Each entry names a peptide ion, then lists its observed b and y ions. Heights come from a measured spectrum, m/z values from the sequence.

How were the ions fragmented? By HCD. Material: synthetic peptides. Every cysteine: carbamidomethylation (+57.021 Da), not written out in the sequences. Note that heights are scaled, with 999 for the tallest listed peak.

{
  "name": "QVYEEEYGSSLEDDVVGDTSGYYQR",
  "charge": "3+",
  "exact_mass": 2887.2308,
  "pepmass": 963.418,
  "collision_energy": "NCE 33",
  "peaks": {"175.12": [147, "y1"], "228.13": [91, "b2"], "303.18": [80, "y2"], "391.20": [58, "b3"], "466.24": [144, "y3"], "520.24": [40, "b4"], "629.30": [83, "y4"], "649.28": [35, "b5"], "686.33": [208, "y5"], "773.36": [170, "y6"], "778.33": [149, "b6"], "874.41": [373, "y7"], "941.39": [80, "b7"], "989.43": [194, "y8"], "998.41": [58, "b8"], "1046.45": [999, "y9"], "1085.44": [47, "b9"], "1145.52": [525, "y10"], "1244.59": [67, "y11"], "1359.62": [31, "y12"], "1474.64": [44, "y13"]}
}

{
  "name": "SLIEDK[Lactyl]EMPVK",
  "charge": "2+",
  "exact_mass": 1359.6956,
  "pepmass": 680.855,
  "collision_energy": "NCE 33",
  "peaks": {"147.11": [720, "y1"], "201.12": [926, "b2"], "246.18": [429, "y2"], "314.21": [167, "b3"], "343.23": [801, "y3"], "443.25": [67, "b4"], "474.27": [340, "y4"], "558.27": [150, "b9 2+"], "558.28": [150, "b5"], "603.32": [177, "y5"], "803.43": [213, "y6"], "918.46": [673, "y7"], "1047.50": [999, "y8"], "1115.53": [460, "b9"], "1160.59": [517, "y9"]}
}

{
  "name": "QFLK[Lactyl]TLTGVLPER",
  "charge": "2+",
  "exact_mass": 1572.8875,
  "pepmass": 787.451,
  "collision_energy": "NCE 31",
  "peaks": {"175.12": [999, "y1"], "276.13": [193, "b2"], "304.16": [44, "y2"], "389.22": [147, "b3"], "401.21": [454, "y3"], "514.30": [175, "y4"], "589.33": [142, "b4"], "613.37": [205, "y5"], "649.89": [39, "y11 2+"], "670.39": [348, "y6"], "690.38": [17, "b5"], "700.40": [198, "b12 2+"], "771.44": [565, "y7"], "884.52": [376, "y8"], "904.51": [200, "b7"], "985.57": [673, "y9"], "1185.68": [243, "y10"], "1298.77": [203, "y11"]}
}

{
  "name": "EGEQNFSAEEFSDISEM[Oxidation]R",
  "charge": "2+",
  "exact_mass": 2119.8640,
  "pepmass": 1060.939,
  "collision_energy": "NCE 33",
  "peaks": {"175.12": [337, "y1"], "187.07": [254, "b2"], "322.15": [214, "y2"], "444.17": [175, "b4"], "451.20": [121, "y3"], "538.23": [549, "y4"], "558.22": [104, "b5"], "651.31": [423, "y5"], "705.28": [160, "b6"], "766.34": [174, "y6"], "853.37": [606, "y7"], "1000.44": [494, "y8"], "1129.48": [552, "y9"], "1258.53": [525, "y10"], "1329.56": [532, "y11"], "1416.59": [999, "y12"], "1563.66": [260, "y13"], "1677.71": [199, "y14"]}
}

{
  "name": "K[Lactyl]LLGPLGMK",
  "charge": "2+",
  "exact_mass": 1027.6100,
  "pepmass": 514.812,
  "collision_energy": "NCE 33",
  "peaks": {"147.11": [199, "y1"], "278.15": [92, "y2"], "314.21": [206, "b2"], "335.17": [191, "y3"], "427.29": [96, "b3"], "545.31": [157, "y5"], "602.33": [482, "y6"], "715.42": [999, "y7"], "828.50": [201, "y8"]}
}

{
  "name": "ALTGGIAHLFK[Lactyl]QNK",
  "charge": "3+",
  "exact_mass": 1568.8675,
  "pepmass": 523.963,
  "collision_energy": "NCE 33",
  "peaks": {"131.08": [53, "y2 2+"], "147.11": [238, "y1"], "185.13": [558, "b2"], "261.16": [255, "y2"], "286.18": [48, "b3"], "389.21": [123, "y3"], "400.22": [65, "b5"], "425.25": [419, "y6 2+"], "493.77": [338, "y7 2+"], "529.29": [261, "y8 2+"], "585.84": [41, "y9 2+"], "589.33": [268, "y4"], "614.35": [229, "y10 2+"], "642.86": [609, "y11 2+"], "693.38": [999, "y12 2+"], "736.40": [690, "y5"], "849.48": [558, "y6"], "986.54": [456, "y7"], "1057.58": [356, "y8"], "1227.68": [25, "y10"]}
}

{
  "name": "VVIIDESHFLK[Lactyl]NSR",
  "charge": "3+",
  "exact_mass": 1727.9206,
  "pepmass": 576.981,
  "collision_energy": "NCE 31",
  "peaks": {"175.12": [327, "y1"], "199.14": [844, "b2"], "262.15": [90, "y2"], "288.66": [32, "y4 2+"], "312.23": [101, "b3"], "376.19": [218, "y3"], "418.73": [11, "y6 2+"], "487.26": [276, "y7 2+"], "530.78": [124, "y8 2+"], "576.31": [197, "y4"], "595.30": [99, "y9 2+"], "652.82": [999, "y10 2+"], "669.38": [17, "b6"], "689.39": [180, "y5"], "709.36": [673, "y11 2+"], "765.90": [577, "y12 2+"], "815.43": [131, "y13 2+"], "836.46": [510, "y6"], "973.52": [216, "y7"], "1060.55": [178, "y8"], "1189.60": [21, "y9"], "1304.62": [175, "y10"]}
}

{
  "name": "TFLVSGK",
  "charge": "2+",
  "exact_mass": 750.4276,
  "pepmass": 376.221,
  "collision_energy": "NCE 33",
  "peaks": {"147.11": [638, "y1"], "204.13": [251, "y2"], "249.12": [999, "b2"], "291.17": [126, "y3"]}
}

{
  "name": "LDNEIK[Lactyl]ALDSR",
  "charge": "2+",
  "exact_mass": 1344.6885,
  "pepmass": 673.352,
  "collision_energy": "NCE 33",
  "peaks": {"175.12": [243, "y1"], "229.12": [190, "b2"], "262.15": [751, "y2"], "343.16": [113, "b3"], "377.18": [158, "y3"], "472.20": [243, "b4"], "490.26": [184, "y4"], "561.30": [569, "y5"], "585.29": [51, "b5"], "761.42": [999, "y6"], "874.50": [547, "y7"], "1003.54": [242, "y8"], "1117.58": [200, "y9"], "1232.61": [156, "y10"]}
}

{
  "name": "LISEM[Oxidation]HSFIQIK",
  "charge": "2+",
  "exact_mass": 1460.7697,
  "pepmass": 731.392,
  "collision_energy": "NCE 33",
  "peaks": {"147.11": [999, "y1"], "227.18": [550, "b2"], "260.20": [690, "y2"], "314.21": [224, "b3"], "388.26": [242, "y3"], "436.75": [164, "y7 2+"], "501.34": [253, "y4"], "510.27": [151, "y8 2+"], "618.31": [999, "y10 2+"], "648.41": [248, "y5"], "674.85": [186, "y11 2+"], "727.34": [128, "b6"], "735.44": [820, "y6"], "814.38": [252, "b7"], "872.50": [517, "y7"], "961.44": [396, "b8"], "1074.53": [285, "b9"], "1202.59": [315, "b10"], "1235.61": [731, "y10"]}
}

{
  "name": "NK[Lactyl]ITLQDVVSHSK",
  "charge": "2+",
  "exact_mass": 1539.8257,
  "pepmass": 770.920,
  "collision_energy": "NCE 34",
  "peaks": {"147.11": [39, "y1"], "234.14": [50, "y2"], "315.17": [999, "b2"], "371.20": [137, "y3"], "428.25": [265, "b3"], "458.24": [246, "y4"], "529.30": [63, "b4"], "557.30": [140, "y10 2+"], "557.30": [140, "y5"], "656.37": [106, "y6"], "770.44": [71, "b6"], "899.46": [134, "y8"], "1012.54": [185, "y9"], "1113.59": [599, "y10"], "1226.67": [383, "y11"]}
}

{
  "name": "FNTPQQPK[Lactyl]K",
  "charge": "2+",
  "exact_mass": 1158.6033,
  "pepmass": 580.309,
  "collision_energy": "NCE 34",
  "peaks": {"147.11": [139, "y1"], "262.12": [678, "b2"], "347.23": [117, "y2"], "350.70": [10, "y5 2+"], "363.17": [131, "b3"], "399.23": [313, "y6 2+"], "444.28": [918, "y3"], "449.75": [99, "y7 2+"], "572.34": [106, "y4"], "588.28": [11, "b5"], "700.40": [103, "y5"], "716.34": [12, "b6"], "797.45": [999, "y6"], "898.50": [290, "y7"], "1012.54": [58, "y8"]}
}